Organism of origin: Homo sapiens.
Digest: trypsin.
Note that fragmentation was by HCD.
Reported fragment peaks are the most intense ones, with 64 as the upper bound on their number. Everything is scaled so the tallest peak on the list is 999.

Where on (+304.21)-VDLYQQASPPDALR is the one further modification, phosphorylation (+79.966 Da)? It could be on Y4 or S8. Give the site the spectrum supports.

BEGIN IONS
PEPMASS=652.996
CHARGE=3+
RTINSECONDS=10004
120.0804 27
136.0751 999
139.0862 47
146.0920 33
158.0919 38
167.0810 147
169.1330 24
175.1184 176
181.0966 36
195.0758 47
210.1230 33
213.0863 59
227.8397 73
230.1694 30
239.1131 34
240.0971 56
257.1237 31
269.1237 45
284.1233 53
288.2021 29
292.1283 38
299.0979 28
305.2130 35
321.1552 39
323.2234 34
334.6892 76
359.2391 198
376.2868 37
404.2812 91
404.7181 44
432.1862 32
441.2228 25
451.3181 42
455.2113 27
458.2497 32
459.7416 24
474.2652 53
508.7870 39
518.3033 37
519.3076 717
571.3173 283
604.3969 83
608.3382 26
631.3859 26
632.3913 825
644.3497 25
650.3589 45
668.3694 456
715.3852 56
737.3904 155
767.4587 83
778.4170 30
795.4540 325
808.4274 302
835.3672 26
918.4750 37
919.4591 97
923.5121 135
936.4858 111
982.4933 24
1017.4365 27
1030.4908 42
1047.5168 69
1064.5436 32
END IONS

Take b4 at 795.4540, y7 at 835.3672 and b5 at 923.5121: this evidence fits S8 and not Y4. Assigned site S8: (+304.21)-VDLYQQAS(+79.97)PPDALR.

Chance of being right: 99%
Peak identities: 136.0751 immonium Y, 158.0919 y1-NH3, 175.1184 y1, 213.0863 int(PD), 257.1237 int(QQ), 284.1233 int(PDA), 288.2021 y2, 292.1283 int(YQ), 305.2130 tag ion, 334.6892 y6 2+, 359.2391 y3, 376.2868 a1, 404.2812 b1, 404.7181 y8-H3PO4 2+, 474.2652 y4, 519.3076 b2, 571.3173 y5, 604.3969 a3, 632.3913 b3, 650.3589 y6-H2O, 668.3694 y6, 737.3904 y7-H3PO4, 767.4587 a4, 795.4540 b4, 808.4274 y8-H3PO4, 835.3672 y7, 923.5121 b5, 936.4858 y9-H3PO4, 1017.4365 y9-NH3, 1064.5436 y10-H3PO4